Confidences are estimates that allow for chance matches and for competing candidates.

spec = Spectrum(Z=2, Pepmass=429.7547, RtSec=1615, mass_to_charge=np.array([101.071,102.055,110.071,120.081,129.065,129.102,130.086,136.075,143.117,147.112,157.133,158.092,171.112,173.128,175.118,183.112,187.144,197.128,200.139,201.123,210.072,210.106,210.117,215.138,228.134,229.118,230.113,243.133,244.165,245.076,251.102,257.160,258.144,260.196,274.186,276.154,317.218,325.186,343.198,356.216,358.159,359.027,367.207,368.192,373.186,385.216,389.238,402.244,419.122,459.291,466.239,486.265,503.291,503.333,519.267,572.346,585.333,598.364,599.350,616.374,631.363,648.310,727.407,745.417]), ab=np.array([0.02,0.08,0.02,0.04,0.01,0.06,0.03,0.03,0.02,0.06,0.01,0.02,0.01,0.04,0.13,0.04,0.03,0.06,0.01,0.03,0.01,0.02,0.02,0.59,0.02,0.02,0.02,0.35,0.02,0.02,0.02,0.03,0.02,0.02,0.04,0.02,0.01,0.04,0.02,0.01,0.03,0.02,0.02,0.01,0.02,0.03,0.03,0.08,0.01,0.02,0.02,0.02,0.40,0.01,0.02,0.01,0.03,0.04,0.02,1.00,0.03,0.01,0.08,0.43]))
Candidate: LELTQVR, probability 0.99
Theoretical neutral mass: 857.4971 Da
Mass error: -2.6 ppm
Share of listed intensity explained: 78%
Cleavages seen: 6 of 6
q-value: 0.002
Residues whose order the peaks leave open: none
Ions assigned: y1 = 175.118, y2 = 274.186, y3 = 402.244, y4 = 503.291, y5 = 616.374, y6 = 745.417, b2 = 243.133, b3 = 356.216, y1-NH3 = 158.092, y2-NH3 = 257.160, y3-NH3 = 385.216, y4-NH3 = 486.265, y5-H2O = 598.364, y5-NH3 = 599.350, y6-H2O = 727.407, a2 = 215.138, int QV-CO = 200.139, int QV = 228.134, int TQ = 230.113, int LTQ-H2O = 325.186, int LTQ = 343.198, imm. Q = 101.071, imm. E = 102.055

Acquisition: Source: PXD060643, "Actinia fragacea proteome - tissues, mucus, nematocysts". Organism of origin: Actinia fragacea. Sample details: extract: SDT buffer protein extract, trypsin digest. The digestion used trypsin. Fragment spectra were generated by HCD and measured on Q Exactive HF.